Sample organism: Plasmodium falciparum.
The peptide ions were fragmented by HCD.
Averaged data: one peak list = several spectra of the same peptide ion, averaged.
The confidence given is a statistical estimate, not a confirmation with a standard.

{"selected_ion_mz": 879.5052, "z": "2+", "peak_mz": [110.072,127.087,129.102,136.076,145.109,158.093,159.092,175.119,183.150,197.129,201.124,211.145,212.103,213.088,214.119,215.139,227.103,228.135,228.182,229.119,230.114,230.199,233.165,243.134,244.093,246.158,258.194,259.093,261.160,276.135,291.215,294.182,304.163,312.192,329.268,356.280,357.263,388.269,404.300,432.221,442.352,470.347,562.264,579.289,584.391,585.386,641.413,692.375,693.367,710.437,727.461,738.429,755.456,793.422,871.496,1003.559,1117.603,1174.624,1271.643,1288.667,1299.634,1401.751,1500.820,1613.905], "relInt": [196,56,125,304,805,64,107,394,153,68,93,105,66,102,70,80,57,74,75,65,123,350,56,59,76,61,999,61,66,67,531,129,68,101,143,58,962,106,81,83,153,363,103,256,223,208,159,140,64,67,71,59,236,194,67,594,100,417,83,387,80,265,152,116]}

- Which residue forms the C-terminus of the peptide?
  Arginine [R].

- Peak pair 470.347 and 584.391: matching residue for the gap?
  The spacing of 114.044 matches asparagine (N), whose residue mass is 114.043.

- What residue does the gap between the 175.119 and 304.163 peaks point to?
  The gap comes to 129.044. The residue that fits is glutamate (E), residue mass 129.043.

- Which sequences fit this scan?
  [+144.1021]-LVINGNPITIFQER
Estimated confidence: 99%
Close rivals: -

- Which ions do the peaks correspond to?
  whole tag 145.109, y1-NH3 158.093, y1 175.119, PI-CO internal 183.150, IT-H2O internal 197.129, PI internal 211.145, NP internal 212.103, IT internal 215.139, IN internal 228.135, a1 230.199, IF-CO internal 233.165, b1 258.194, IF internal 261.160, FQ internal 276.135, PIT-H2O internal 294.182, y2 304.163, PIT internal 312.192, a2 329.268, b2 357.263, y3 432.221, a3 442.352, b3 470.347, y4-NH3 562.264, y4 579.289, b4 584.391, b5 641.413, y5 692.375, y5 iso1 693.367, a6 727.461, b6-NH3 738.429, b6 755.456, y6 793.422, y8 1003.559, y9 1117.603, y10 1174.624, y11-NH3 1271.643, y11 1288.667, y12 1401.751, y13 1500.820